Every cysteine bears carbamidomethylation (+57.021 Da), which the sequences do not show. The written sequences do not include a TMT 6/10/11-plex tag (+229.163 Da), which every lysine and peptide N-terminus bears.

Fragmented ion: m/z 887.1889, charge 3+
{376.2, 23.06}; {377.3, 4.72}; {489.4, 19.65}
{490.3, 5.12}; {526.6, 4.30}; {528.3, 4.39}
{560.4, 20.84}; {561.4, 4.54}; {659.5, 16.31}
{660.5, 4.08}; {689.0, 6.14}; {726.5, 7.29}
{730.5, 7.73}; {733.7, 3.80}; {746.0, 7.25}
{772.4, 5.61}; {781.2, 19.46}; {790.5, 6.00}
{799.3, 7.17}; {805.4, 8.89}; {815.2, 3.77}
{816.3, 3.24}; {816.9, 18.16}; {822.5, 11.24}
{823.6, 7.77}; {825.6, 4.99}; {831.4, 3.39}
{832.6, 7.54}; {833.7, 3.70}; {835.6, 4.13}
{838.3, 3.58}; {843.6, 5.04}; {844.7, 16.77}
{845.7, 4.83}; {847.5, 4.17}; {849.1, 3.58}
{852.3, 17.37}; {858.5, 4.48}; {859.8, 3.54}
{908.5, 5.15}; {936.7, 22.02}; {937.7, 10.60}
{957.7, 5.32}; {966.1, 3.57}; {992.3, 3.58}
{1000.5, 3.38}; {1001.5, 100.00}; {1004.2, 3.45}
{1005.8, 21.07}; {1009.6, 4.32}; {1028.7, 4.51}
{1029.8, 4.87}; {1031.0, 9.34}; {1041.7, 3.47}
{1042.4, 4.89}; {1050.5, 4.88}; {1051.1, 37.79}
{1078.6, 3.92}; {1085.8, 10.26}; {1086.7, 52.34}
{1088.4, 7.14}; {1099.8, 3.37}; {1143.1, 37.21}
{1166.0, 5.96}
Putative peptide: LANPTPIPDGGGGLAAALNAVALK (99%)
Formula: C114[13C]8H205N29[15N]2O34 | Calculated mass: 2658.5474 Da | Error: -1.0 ppm | Intensity explained: 55% | Bond coverage: 13 of 23 | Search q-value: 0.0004 | Protein match: Uncharacterized protein (PECAL_2P27480, A0A8J2SD27) | Location: 1159-1182 | Protein's organism: Pelagomonas calceolata | Measured neutral mass: 2658.545 Da | Order taken from the database: L1-N3, P4-T5, P6-I7, P8-G13, L14-A15
Labelled peaks: y1 (376.2) | y1 iso1 (377.3) | y2 (489.4) | y2 iso1 (490.3) | b3 (528.3) | y3 (560.4) | y3 iso1 (561.4) | y4 (659.5) | b13 2+ (689.0) | b5 (726.5) | y5 (730.5) | b15 2+ (781.2) | b16 2+ (816.9) | y6 (844.7) | y6 iso1 (845.7) | b17 2+ (852.3) | b7 (936.7) | b7 iso1 (937.7) | y7 (957.7) | b20 2+ (1001.5) | y8 (1028.7) | y9 (1099.8) | b23 2+ (1143.1)

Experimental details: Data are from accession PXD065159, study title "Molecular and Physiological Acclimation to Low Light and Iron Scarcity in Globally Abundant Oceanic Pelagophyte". Species of origin: Pelagomonas calceolata. Sample details: strain: CCMP1756; material: cells; medium: Aquil synthetic seawater; mixed conditions: iron replete, deplete and resupply at high and low light, day and night, plus pooled reference; fraction: 9. Digestion: trypsin. Instrument used: LTQ Orbitrap Velos. Fragmentation used: CID. The fragment scans are low resolution (about ±0.5 m/z).